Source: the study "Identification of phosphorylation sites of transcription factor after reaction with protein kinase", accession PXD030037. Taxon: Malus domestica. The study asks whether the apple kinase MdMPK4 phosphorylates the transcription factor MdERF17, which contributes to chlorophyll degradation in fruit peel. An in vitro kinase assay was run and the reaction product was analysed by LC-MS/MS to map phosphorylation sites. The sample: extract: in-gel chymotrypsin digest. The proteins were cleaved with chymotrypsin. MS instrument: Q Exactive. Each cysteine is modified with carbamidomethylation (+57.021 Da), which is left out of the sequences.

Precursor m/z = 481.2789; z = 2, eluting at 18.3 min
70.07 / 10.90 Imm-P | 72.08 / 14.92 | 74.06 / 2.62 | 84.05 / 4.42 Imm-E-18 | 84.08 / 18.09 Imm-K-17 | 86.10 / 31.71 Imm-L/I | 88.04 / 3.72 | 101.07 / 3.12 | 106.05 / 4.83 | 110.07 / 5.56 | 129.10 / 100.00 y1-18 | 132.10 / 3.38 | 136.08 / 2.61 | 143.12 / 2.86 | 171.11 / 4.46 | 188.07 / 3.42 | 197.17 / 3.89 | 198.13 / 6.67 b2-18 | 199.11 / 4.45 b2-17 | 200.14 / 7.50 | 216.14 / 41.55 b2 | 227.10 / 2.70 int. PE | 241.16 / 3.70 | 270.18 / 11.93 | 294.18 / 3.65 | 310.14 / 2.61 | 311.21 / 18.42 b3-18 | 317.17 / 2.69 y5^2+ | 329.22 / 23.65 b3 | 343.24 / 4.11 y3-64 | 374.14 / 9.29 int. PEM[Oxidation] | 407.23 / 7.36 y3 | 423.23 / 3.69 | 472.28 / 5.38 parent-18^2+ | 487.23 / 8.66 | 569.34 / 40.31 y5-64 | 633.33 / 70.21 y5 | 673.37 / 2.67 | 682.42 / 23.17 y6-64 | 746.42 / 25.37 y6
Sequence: SKLPEM[Oxidation]LK [moderate]
Observed mass: 960.543 Da